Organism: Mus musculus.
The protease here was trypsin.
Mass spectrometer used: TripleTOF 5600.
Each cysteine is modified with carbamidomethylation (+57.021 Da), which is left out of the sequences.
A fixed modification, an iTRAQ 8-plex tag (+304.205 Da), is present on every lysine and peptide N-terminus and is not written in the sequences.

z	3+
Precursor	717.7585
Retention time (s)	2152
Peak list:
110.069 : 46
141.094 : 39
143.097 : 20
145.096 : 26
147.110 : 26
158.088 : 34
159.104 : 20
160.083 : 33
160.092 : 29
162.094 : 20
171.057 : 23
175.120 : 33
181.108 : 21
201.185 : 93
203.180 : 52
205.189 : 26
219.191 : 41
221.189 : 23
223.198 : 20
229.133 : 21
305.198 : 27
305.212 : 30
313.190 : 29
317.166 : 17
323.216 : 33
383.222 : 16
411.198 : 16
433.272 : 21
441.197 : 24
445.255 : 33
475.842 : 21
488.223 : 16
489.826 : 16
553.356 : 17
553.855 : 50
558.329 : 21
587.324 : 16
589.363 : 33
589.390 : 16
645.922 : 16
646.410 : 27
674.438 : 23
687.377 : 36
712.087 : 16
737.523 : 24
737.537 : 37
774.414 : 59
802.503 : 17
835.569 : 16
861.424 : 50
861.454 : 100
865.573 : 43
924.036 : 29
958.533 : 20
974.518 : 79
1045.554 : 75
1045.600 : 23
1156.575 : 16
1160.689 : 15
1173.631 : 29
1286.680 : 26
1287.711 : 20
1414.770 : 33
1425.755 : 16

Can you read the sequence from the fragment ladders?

The precursor m/z of 717.7585 at charge 3+ translates to a neutral mass of 2150.254 Da.

y series, C-terminal end first, starting from the mass of water plus a proton (19.018):
y1 175.120: +156.102 = R
y 445.255: +270.135 = a gap (could be N + R, in either order)
y 558.329: +113.074 = L/I
y 687.377: +129.048 = E
y 774.414: +87.037 = S
y 861.454: +87.040 = S
y 974.518: +113.064 = L/I
y 1045.554: +71.036 = A
y 1173.631: +128.077 = Q
y 1414.770: +241.139 = a gap (could be L/I + Q, in either order)
Beyond the last y ion, up to the whole peptide (MH+): 736.49 = K(+304.21) with the terminal +304.21

Starting from a proton (1.007), the b series reads from the N-terminus:
b1 737.523: +736.516 = K(+304.21) with the terminal +304.21
b2 865.573: +128.050 = Q

Between the cleavages of b 865.573 and y 1173.631, by the precursor mass: 113.06 = L/I

Putting the steps together: KQLQALSSEL(270.135 Da)R. This is not a full sequence. L is written for L/I.

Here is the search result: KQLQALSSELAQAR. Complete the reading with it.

AQA accounts for the 270.135 gap (calc. 270.133).
The whole peptide comes to 2150.263 Da, against 2150.254 measured.

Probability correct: 99%
Matched peaks: y1 = 175.120, y2-17 = 229.133, cleaved tag = 305.212, int LQA = 313.190, y4 = 445.255, b3^2 = 489.826, b4^2 = 553.855, y5 = 558.329, y11^2 = 587.324, b5^2 = 589.390, b6^2 = 645.922, y6 = 687.377, p-17^3 = 712.087, b1 = 737.523, y7 = 774.414, y8 = 861.454, b2 = 865.573, y9 = 974.518, y10 = 1045.554, y11-17 = 1156.575, y11 = 1173.631, y13 = 1414.770